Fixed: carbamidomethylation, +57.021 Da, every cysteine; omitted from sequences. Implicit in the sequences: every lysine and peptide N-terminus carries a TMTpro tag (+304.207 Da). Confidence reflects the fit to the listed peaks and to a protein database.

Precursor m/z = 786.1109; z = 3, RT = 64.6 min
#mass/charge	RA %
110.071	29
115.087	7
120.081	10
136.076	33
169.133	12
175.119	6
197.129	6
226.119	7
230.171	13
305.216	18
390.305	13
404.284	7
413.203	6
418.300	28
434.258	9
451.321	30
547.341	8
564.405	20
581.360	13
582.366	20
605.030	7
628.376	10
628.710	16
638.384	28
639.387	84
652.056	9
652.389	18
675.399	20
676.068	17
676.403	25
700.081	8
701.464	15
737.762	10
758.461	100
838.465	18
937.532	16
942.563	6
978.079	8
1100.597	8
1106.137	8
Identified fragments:
m/z 451.321: y1
m/z 564.405: y2
m/z 701.464: y3
m/z 434.258: b1
m/z 547.341: b2
m/z 675.399: b3
m/z 838.465: b4
m/z 937.532: b5
m/z 1100.597: b6
m/z 110.071: imm H
m/z 136.076: imm Y
m/z 305.216: intact tag
Best match: ELQYVYVDNNIHLK - confident, 99%
Modifications: only the fixed ones; Molecular formula: C96[13C]14H172N22[15N]4O30; Monoisotopic mass: 2355.3084 Da; Matched intensity: 31%; Cleavages seen: 9 of 13; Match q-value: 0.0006; Measured neutral mass: 2355.311 Da; Order not fixed by the main ion series: V7-I11

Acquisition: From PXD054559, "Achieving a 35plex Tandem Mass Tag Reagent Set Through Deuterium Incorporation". The sample was obtained from Homo sapiens. Cleavage enzyme: trypsin. Spectra were acquired by HCD fragmentation.